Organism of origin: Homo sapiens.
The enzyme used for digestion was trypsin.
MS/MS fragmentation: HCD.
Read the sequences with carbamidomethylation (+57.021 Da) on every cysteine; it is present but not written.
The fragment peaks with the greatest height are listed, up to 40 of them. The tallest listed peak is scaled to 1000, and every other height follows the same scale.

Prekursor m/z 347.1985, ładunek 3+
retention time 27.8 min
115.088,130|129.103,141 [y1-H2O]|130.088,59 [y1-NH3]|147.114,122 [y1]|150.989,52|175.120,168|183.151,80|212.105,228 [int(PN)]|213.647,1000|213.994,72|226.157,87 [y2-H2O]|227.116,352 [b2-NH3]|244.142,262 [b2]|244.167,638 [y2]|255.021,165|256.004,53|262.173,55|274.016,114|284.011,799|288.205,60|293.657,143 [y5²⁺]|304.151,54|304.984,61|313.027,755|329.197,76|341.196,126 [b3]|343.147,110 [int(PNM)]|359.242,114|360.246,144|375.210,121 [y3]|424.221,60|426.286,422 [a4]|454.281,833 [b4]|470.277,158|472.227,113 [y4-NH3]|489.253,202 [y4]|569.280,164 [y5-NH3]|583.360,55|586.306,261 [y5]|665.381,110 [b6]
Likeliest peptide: SRPLPNMPK (confident)
Molecular formula: C45H78N14O12S
Monoisotopic mass: 1038.5644 Da
Precursor mass error: +8.9 ppm
Share of listed intensity explained: 52%
Cleavages seen: 7 of 8
Taxon: Homo sapiens